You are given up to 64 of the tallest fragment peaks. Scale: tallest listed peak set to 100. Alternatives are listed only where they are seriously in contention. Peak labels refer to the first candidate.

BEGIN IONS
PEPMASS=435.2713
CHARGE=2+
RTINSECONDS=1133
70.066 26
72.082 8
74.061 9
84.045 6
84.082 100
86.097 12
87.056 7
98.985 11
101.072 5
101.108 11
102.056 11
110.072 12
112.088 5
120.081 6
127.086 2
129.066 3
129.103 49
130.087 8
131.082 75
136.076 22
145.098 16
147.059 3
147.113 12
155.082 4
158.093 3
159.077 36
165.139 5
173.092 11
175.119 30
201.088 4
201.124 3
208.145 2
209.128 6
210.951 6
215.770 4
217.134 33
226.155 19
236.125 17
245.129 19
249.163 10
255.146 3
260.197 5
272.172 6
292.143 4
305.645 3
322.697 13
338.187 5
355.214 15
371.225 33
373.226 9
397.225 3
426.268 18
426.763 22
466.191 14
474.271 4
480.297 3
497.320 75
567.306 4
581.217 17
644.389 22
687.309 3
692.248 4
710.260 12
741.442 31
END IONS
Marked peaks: {"imm P": 70.07, "imm K-NH3": 84.08, "a1+": 101.11, "imm R-NH3": 112.09, "imm F": 120.08, "y1-NH3+": 158.09, "y1+": 175.12, "b2-H2O+": 208.15, "b2-NH3+": 209.13, "b2+": 226.16, "y4++": 249.16, "y2-NH3+": 255.15, "y2+": 272.17, "y5++": 322.70, "b3-H2O+": 355.21, "y6++": 371.23, "b3+": 373.23, "p-H2O++": 426.27, "p-NH3++": 426.76, "y4-NH3+": 480.30, "y4+": 497.32, "y5+": 644.39, "y6+": 741.44}
What it could be:
1. KPFPKPR, 99%
Modifications: none
Share of listed intensity explained: 49%
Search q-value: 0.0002
Protein: Tic22-like (Esi_0371_0006, D7FZH1)
Protein's organism: Ectocarpus siliculosus
Residues the ladder does not order: P4-K5

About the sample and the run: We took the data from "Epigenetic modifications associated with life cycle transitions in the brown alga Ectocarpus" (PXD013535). The specimen is from Ectocarpus siliculosus. Conditions of this sample: strain: Ec32; material: histones from isolated nuclei; extract: acid-extracted histones, SDS-PAGE gel band, protease digest. For digestion, trypsin was used. The spectra come from Q Exactive HF-X, and fragmentation was by HCD.